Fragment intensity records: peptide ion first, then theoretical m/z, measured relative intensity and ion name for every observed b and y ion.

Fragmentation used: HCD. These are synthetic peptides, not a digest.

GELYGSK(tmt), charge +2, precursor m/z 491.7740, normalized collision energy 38
187.071 : 38 <b2>
300.155 : 15 <b3>
342.200 : 1 <y4++>
376.276 : 20 <y1>
463.308 : 20 <y2>
520.329 : 100 <y3>
683.393 : 48 <y4>
796.477 : 4 <y5>

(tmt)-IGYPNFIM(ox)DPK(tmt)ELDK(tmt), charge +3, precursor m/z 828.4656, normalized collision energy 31
343.254 : 5 <b1>
376.276 : 10 <y1>
400.276 : 3 <b2>
491.303 : 1 <y2>
563.339 : 10 <b3>
594.374 : 100 <y6++>
604.387 : 2 <y3>
651.887 : 2 <y7++>
774.435 : 1 <b5>
921.503 : 1 <b6>
961.029 : 2 <y12++>
1296.650 : 2 <b9>

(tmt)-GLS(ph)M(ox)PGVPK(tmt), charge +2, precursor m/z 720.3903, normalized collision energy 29
287.192 : 8 <b1>
376.276 : 9 <y1>
400.276 : 16 <b2>
473.328 : 100 <y2>
567.274 : 5 <b3>
572.397 : 4 <y3>
629.418 : 5 <y4>
714.310 : 4 <b4>
726.471 : 52 <y5>
873.507 : 8 <y6>
967.452 : 9 <b7>

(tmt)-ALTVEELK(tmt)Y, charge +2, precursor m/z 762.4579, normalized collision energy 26
301.207 : 38 <b1>
414.291 : 38 <b2>
515.339 : 25 <b3>
539.339 : 12 <y2>
614.407 : 25 <b4>
652.423 : 25 <y3>
671.921 : 100 <b8++>
743.450 : 25 <b5>
781.466 : 25 <y4>
872.493 : 25 <b6>
910.508 : 25 <y5>
985.577 : 12 <b7>
1009.577 : 12 <y6>
1110.624 : 25 <y7>
1223.708 : 25 <y8>